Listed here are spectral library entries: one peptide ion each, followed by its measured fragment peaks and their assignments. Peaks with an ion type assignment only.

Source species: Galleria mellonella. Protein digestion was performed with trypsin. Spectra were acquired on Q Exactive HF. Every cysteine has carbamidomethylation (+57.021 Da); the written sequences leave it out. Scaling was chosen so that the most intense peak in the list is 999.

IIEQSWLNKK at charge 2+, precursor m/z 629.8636
227.18 440 b2+
372.23 152 y3-NH3+
389.25 279 y3+
502.34 274 y4+
507.77 154 y8-H2O++
573.32 221 y9++
688.42 258 y5+
775.45 379 y6+
903.51 181 y7+
1032.55 999 y8+
1145.64 194 y9+
Estimated probability: 0.99

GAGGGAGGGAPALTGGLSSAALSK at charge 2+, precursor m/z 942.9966
234.15 72 y2+
243.11 103 b4+
300.13 88 b5+
343.17 114 a6+
347.23 73 y3+
353.16 141 b6-H2O+
371.17 148 b6+
410.18 142 b7-H2O+
418.27 58 y4+
428.19 58 b7+
467.20 148 b8-H2O+
485.21 67 b8+
524.22 145 b9-H2O+
576.34 125 y6+
585.28 72 a10+
595.26 486 b10-H2O+
613.27 151 b10+
636.86 142 y14++
663.37 159 y7+
890.50 196 y10+
991.54 265 y11+
1104.64 180 y12+
1254.70 95 y14-H2O+
1272.72 999 y14+
1400.78 81 y16+
1514.83 150 y18+
Estimated probability: 0.99

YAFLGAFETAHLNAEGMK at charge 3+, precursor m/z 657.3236
207.11 999 a2+
219.11 131 internal-AF
233.17 440 internal-FL-CO
235.11 940 b2+
242.15 171 internal-LGA
261.16 165 internal-FL
277.12 138 internal-FE
318.18 215 internal-FLG
335.18 291 y3+
382.18 352 b3+
535.26 143 y5+
649.30 342 y6+
674.32 186 y12++
709.84 125 y13++
738.35 572 y14++
762.38 413 y7+
794.89 172 y15++
795.39 238 y15++ isotope
899.45 484 b8+
970.49 405 y9+
1071.53 414 b10+
1200.57 269 y11+
1475.70 135 y14+
Estimated probability: 0.99

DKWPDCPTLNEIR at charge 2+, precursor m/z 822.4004
213.09 49 internal-PD
226.12 165 b2-H2O+
244.13 194 b2+
288.20 72 y2+
373.12 46 internal-PDC
402.21 48 a3+
412.20 112 b3-H2O+
413.18 49 b3-NH3+
430.21 234 b3+
531.29 48 y4+
607.80 38 y10++
644.37 43 y5+
700.84 109 y11++
745.42 32 y6+
842.47 211 y7+
1002.50 286 y8+
1117.53 105 y9+
1197.58 51 y10-NH3+
1214.59 999 y10+
1400.68 77 y11+
Estimated probability: 0.99